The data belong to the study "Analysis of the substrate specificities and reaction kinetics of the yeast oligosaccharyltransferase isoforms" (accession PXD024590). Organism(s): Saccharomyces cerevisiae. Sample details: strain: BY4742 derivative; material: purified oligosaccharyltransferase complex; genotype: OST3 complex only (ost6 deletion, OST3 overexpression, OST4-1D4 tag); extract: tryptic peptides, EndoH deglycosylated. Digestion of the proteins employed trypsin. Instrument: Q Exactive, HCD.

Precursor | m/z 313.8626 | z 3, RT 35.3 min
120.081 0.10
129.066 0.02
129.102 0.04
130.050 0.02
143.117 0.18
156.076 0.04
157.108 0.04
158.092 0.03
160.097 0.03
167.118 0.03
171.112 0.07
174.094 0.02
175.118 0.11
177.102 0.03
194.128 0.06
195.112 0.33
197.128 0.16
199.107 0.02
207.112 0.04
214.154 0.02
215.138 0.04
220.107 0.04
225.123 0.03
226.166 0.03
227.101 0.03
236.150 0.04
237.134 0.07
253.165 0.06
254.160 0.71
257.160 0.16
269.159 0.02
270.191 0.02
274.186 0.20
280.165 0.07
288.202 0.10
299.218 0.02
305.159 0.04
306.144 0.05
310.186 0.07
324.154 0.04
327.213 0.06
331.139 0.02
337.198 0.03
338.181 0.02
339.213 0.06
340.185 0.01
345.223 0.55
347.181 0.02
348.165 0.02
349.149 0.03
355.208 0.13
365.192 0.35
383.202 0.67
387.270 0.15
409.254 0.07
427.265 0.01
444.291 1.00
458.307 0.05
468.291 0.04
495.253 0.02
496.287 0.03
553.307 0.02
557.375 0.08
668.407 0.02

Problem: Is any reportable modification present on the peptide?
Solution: Nope.

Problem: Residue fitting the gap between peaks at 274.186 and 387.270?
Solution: The residue mass of leucine or isoleucine (L/I) is 113.084, which matches the gap of 113.084.

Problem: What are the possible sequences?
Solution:
- RPELGLRV (99%)

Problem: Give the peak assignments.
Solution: 143.117 [int. LG-CO]; 171.112 [int. LG]; 199.107 [int. PE-CO]; 226.166 [a2]; 227.101 [int. PE]; 236.150 [b2-H2O]; 237.134 [b2-NH3]; 254.160 [b2]; 257.160 [y2-NH3]; 270.191 [int. LR]; 274.186 [y2]; 327.213 [int. GLR]; 340.185 [int. PEL]; 355.208 [a3]; 365.192 [b3-H2O]; 383.202 [b3]; 387.270 [y3]; 427.265 [y4-NH3]; 444.291 [y4]; 468.291 [a4]; 496.287 [b4]; 553.307 [b5]; 557.375 [y5]; 668.407 [y6-H2O]

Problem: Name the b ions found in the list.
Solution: b2, b3, b4 and b5.

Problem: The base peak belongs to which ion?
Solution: m/z 444.291 represents y4, namely the last 4 residues (GLRV), charge 1+.